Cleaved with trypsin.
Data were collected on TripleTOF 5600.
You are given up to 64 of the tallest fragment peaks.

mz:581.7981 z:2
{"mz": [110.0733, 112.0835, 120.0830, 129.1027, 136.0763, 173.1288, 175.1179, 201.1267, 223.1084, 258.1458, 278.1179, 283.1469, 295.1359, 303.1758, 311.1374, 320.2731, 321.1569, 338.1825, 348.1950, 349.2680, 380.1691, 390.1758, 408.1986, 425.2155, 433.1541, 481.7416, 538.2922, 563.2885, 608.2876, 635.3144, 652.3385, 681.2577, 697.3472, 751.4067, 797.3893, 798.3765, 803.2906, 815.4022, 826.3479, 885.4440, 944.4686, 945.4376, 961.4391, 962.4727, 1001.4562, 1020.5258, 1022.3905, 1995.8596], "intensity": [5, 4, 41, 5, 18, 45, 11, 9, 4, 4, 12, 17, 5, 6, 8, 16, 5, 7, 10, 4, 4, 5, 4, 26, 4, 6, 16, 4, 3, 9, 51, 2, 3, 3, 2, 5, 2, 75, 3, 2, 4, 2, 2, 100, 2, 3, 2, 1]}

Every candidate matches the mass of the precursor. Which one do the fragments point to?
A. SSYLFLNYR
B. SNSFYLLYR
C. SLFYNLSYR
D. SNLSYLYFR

SLFYNLSYR, choice C. Matches (b and y ions) = 3 for A, 3 for B, 11 for C and 2 for D.

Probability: 0.98
Assignments: 120.0830 = immonium F; 136.0763 = immonium Y; 173.1288 = a2; 175.1179 = y1; 201.1267 = b2; 311.1374 = internal FY; 321.1569 = y2-NH3; 338.1825 = y2; 348.1950 = b3; 408.1986 = y6(2+); 425.2155 = y3; 481.7416 = y7(2+); 538.2922 = y4; 635.3144 = y5-NH3; 652.3385 = y5; 797.3893 = y6-H2O; 798.3765 = y6-NH3; 815.4022 = y6; 944.4686 = y7-H2O; 945.4376 = y7-NH3; 962.4727 = y7